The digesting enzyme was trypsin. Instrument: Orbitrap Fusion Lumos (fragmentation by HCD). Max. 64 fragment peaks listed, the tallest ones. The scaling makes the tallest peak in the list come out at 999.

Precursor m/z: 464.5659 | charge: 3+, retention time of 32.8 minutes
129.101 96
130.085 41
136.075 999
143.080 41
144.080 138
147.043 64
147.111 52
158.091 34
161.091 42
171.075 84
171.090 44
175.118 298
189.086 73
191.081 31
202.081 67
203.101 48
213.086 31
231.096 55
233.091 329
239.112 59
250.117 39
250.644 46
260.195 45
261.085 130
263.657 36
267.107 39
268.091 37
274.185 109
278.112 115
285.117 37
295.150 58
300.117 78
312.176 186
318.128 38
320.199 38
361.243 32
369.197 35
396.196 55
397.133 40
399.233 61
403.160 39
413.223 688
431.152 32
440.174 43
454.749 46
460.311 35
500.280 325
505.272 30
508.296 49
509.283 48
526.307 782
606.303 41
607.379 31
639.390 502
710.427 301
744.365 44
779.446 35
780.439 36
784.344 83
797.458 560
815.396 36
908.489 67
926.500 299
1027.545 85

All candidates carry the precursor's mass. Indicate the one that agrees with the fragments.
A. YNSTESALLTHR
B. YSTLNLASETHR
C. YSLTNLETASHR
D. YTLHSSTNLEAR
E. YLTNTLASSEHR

Answer: A
Count of matched b and y ions: 13 for A, 3 for B, 2 for C, 1 for D and 2 for E.

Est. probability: 99%
Annotated peaks:
y1 +R: 175.118
y2 +H: 312.176
y3 +T: 413.223
y4 +L: 526.307
y4(2+): 263.657
y5 +L: 639.390
y5(2+): 320.199
y6 +A: 710.427
y7 +S: 797.458
y7(2+): 399.233
y8 +E: 926.500
y9 +T: 1027.545
b2 +YN: 278.112
y1-NH3: 158.091
y2-NH3: 295.150
y3-NH3: 396.196
y4-H2O: 508.296
y4-NH3: 509.283
y7-H2O: 779.446
y7-NH3: 780.439
y8-H2O: 908.489
y8-H2O(2+): 454.749
y9-H2O(2+): 505.272
y11-NH3(2+): 606.303
b2-NH3: 261.085
a2: 250.117
internal ST-CO: 161.091
internal ST-H2O: 171.075
internal ST: 189.086
internal NS: 202.081
internal TE-CO: 203.101
internal TE-H2O: 213.086
internal TE: 231.096
internal TH: 239.112
internal STE-H2O: 300.117
internal STE: 318.128
imm Y: 136.075